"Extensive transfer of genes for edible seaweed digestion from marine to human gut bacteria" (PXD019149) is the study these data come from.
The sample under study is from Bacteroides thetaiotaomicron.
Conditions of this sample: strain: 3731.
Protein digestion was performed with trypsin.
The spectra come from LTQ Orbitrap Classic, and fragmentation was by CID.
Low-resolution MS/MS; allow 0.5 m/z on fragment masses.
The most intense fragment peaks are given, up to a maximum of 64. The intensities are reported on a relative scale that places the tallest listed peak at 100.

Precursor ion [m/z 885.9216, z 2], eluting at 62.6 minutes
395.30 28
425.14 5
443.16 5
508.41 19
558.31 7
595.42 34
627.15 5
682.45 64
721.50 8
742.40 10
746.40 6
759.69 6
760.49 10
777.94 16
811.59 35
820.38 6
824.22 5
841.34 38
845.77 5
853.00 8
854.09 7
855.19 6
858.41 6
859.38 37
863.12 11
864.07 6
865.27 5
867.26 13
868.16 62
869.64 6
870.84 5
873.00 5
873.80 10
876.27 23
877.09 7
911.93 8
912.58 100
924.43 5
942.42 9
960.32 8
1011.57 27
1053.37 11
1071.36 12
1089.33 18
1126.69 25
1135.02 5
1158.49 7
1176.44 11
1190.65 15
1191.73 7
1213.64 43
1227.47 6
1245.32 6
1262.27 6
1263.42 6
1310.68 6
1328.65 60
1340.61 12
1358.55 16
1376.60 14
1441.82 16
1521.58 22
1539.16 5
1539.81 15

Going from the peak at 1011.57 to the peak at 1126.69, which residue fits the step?
Between the peaks lies a gap of 115.12, matching aspartate (D), for which the residue mass is 115.03.

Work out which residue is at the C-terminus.
R, that is, arginine.

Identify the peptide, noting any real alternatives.
ESLLDSDVTESSLYGR 99%

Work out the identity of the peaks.
y3 395.30 | y4 508.41 | y5 595.42 | y6 682.45 | y7 811.59 | y8 912.58 | y9 1011.57 | y10 1126.69 | y11 1213.64 | y12 1328.65 | y13 1441.82 | y13(2+) 721.50 | y14(2+) 777.94 | b5 558.31 | b7 760.49 | b8 859.38 | b13 1376.60 | b14 1539.81 | y12-18 1310.68 | b7-18 742.40 | b11-18 1158.49

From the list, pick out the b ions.
b5, b7, b8, b13 and b14.

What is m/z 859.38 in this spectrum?
The peak at m/z 859.38 is assigned to b8, which represents the first 8 residues (ESLLDSDV), charge 1+.

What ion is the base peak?
m/z 912.58 is due to y8, that is, the last 8 residues (TESSLYGR), charge 1+.

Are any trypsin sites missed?
None present.